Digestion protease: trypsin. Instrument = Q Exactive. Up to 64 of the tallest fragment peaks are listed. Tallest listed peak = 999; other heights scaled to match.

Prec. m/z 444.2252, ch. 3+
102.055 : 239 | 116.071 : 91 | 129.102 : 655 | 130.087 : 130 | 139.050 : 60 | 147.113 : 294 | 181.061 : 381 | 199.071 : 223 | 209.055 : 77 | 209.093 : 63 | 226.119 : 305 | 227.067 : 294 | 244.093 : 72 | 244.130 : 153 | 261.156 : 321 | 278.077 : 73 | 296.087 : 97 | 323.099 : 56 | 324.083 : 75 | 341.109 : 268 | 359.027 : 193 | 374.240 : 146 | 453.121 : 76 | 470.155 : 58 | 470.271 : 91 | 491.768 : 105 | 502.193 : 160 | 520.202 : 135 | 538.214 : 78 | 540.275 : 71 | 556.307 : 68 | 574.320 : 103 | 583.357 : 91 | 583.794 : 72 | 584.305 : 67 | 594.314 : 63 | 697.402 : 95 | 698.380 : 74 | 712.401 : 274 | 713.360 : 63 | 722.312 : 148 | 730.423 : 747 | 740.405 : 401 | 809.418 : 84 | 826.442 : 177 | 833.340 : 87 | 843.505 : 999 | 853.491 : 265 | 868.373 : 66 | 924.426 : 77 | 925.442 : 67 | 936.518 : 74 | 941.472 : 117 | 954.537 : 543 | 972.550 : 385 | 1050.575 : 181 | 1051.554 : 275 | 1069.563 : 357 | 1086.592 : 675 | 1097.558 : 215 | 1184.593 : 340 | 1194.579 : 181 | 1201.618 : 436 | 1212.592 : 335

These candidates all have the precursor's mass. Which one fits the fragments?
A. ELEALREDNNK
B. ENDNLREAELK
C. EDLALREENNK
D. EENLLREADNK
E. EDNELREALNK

Option E: EDNELREALNK.

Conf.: 99%
Annotated peaks: 102.055 a1; 129.102 y1-18; 130.087 y1-17; 147.113 y1; 227.067 b2-18; 244.093 NE internal; 244.130 y2-17; 261.156 y2; 341.109 b3-18; 374.240 y3; 470.155 b4-18; 470.271 LREA internal; 556.307 y5-18; 574.320 y5; 730.423 y6; 843.505 y7; 868.373 b7-18; 954.537 y8-18; 972.550 y8; 1069.563 y9-17; 1086.592 y9; 1184.593 y10-17; 1201.618 y10